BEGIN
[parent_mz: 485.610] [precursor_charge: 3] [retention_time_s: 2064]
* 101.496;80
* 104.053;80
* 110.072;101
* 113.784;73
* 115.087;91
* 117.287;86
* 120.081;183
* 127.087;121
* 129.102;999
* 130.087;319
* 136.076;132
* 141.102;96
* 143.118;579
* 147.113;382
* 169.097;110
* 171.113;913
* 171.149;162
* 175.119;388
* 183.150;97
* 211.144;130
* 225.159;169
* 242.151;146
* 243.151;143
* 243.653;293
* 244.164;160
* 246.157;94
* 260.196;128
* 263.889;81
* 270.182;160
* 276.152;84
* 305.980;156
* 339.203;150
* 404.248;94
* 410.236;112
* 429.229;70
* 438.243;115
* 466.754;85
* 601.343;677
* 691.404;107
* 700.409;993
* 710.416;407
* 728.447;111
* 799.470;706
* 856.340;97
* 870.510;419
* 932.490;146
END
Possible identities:
  APLQLGPSSSIKEK | 90%
Mods: none
Matched intensity: 25%
Bonds covered: 8 of 13
Organism: Homo sapiens
Neutral mass: 1453.808 Da
Residues whose order the peaks leave open: A1-P2, L3-Q4, P7-S8, S9-I11
Identified fragments:
129.102,y1-H2O+
130.087,y1-NH3+
141.102,a2+
147.113,y1+
169.097,b2+
276.152,y2+
404.248,y3+
410.236,b4+
429.229,y8-H2O++
438.243,y8++
466.754,y9++
691.404,y6+
932.490,y9+
Further peaks fit a co-eluting peptide: VAVVNQIAR (2+, m/z 485.29): b2+ 171.113, y1+ 175.119, y2+ 246.157, b3+ 270.182, y5+ 601.343, y6+ 700.409, y7+ 799.470, y8+ 870.510

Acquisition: The sample was prepared from Homo sapiens. Conditions of this sample: run type: fraction series; material: kidney cortex biopsy, pooled; fraction: gel slice 06. The proteins underwent trypsin digestion. The mass spectrometer used for acquisition was Q Exactive HF.